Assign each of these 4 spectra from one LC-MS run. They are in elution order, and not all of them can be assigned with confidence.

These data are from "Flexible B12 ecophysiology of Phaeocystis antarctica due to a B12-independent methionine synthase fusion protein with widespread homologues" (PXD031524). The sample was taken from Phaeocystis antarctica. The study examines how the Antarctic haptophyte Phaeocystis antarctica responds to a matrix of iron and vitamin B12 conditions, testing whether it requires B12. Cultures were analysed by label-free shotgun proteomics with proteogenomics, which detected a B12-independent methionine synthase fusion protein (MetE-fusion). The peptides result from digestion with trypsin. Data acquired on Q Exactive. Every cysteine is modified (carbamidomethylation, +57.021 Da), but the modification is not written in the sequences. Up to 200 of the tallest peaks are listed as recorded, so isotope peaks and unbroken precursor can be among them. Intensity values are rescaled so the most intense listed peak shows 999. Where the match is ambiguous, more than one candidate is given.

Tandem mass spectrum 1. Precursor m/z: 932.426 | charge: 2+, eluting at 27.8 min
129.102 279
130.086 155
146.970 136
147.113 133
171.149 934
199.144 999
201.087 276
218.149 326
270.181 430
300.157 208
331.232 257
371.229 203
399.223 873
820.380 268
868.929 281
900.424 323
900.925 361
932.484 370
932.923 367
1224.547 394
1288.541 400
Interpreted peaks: 147.113: y1 | 218.149: y2 | 331.232: y3 | 199.144: b2 | 270.181: b3 | 399.223: b4 | 129.102: y1-H2O | 130.086: y1-NH3 | 820.380: y8-CH4SO | 1288.541: y12-CH4SO | 171.149: a2 | 371.229: a4 | 900.424: prec-CH4SO++ | 201.087: int. AE | 300.157: int. VAE | 900.925: prec-CH4SO++ isotope
Possible peptides:
1. VVAEIGCNHM(+15.99)GSM(+15.99)DIAK (90%)
Calculated monoisotopic mass: 1862.8325 Da | Bond coverage: 6 of 16 | Stretches of unproven order: I5-D14

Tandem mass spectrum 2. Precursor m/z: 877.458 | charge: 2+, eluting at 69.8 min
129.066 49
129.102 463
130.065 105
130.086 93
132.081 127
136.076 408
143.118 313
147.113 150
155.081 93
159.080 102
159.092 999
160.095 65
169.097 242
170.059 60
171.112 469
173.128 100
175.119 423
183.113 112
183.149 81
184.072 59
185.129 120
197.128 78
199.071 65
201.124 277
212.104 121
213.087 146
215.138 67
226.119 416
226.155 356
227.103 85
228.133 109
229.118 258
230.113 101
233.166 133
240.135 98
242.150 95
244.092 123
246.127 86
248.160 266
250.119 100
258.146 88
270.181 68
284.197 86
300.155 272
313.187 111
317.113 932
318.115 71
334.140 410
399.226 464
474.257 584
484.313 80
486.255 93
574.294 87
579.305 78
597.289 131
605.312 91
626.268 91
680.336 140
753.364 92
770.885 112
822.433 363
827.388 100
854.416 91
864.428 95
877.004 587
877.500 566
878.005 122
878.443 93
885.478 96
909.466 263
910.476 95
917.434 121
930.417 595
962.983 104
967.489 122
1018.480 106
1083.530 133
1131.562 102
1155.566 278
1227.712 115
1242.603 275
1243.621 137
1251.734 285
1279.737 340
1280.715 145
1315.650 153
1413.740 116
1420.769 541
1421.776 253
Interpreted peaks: 334.140: y2 | 930.417: y8 | 1155.566: y10 | 1242.603: y11 | 171.112: b2 | 284.197: b3 | 399.226: b4 | 1420.769: b14 | 143.118: a2 | 300.155: int. ALD | 313.187: int. SPK | 597.289: int. PPATTE | 159.092: Imm-W | 160.095: Imm-W isotope | 1421.776: b14 isotope
Possible peptides:
1. VALDISPKPPATTEWE (90%)
Calculated monoisotopic mass: 1752.8934 Da | Bond coverage: 7 of 15 | Stretches of unproven order: V1-A2, P7-K8, P9-E14, W15-E16

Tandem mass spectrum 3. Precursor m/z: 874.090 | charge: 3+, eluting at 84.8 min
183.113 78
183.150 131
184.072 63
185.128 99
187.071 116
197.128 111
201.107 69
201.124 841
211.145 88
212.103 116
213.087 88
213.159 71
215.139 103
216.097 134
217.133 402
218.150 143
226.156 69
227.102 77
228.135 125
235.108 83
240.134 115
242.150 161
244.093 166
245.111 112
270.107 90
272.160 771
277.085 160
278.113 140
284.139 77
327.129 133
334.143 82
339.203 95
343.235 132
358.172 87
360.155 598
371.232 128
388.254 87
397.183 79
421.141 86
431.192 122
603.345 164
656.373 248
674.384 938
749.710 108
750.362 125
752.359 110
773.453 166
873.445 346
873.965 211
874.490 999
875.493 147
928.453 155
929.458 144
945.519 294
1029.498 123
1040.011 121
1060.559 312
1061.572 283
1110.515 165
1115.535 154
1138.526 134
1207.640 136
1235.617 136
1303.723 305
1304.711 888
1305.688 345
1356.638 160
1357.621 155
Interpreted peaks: 218.150: y2 | 388.254: y4 | 603.345: y6 | 674.384: y7 | 773.453: y8 | 945.519: y10 | 1060.559: y11 | 1207.640: y12 | 1304.711: y13 | 201.124: b2 | 272.160: b3 | 371.232: b4 | 656.373: y7-H2O | 183.113: b2-H2O | 343.235: a4 | 242.150: int. GLA | 334.143: int. FDA | 360.155: int. PFD | 421.141: int. GSM(+15.99)E | 431.192: int. PFDA | 1061.572: y11 isotope
Possible peptides:
1. TVAVYNTGSM(+15.99)EFPFDATVANTGLAK (90%)
Calculated monoisotopic mass: 2619.2527 Da | Bond coverage: 12 of 24 | Stretches of unproven order: T1-V2, Y5-F12, A16-T17, N20-T21, G22-L23, A24-K25

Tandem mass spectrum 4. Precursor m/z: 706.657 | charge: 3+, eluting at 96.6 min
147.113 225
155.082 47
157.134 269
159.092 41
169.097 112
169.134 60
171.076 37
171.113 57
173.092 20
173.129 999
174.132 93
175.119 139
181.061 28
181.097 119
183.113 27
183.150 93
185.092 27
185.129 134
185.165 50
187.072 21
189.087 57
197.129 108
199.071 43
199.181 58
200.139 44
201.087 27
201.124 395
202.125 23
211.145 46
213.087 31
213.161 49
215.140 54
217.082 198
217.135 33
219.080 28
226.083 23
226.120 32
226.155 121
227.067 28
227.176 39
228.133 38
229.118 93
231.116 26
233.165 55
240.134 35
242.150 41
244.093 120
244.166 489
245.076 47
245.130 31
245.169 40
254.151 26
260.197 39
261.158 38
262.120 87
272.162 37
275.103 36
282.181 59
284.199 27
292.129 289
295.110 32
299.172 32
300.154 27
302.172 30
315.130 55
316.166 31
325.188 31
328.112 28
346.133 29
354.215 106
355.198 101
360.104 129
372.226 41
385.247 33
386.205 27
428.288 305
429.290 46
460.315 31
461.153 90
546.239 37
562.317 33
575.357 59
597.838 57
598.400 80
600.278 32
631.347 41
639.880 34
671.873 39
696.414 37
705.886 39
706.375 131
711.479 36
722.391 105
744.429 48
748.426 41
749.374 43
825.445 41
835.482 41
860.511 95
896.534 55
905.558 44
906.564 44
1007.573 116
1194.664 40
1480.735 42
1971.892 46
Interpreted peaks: 147.113: y1 | 260.197: y2 | 428.288: y4 | 575.357: y5 | 722.391: y6 | 835.482: y7 | 185.129: b2 | 157.134: a2 | 429.290: y4 isotope
Possible peptides:
1. ALFNEAMDDM(+15.99)ELM(+15.99)FPAIK (55%)
2. ALFNEAM(+15.99)DDMELM(+15.99)FPAIK (35%)
Likely also present: SLTDEDLFAM(+15.99)AGHILIQPK (3+), giving 201.124: b2 | 244.166: y2 | 302.172: b3 | 372.226: y3 | 546.239: b5 | 711.479: y6 | 905.558: y8 | 1194.664: y11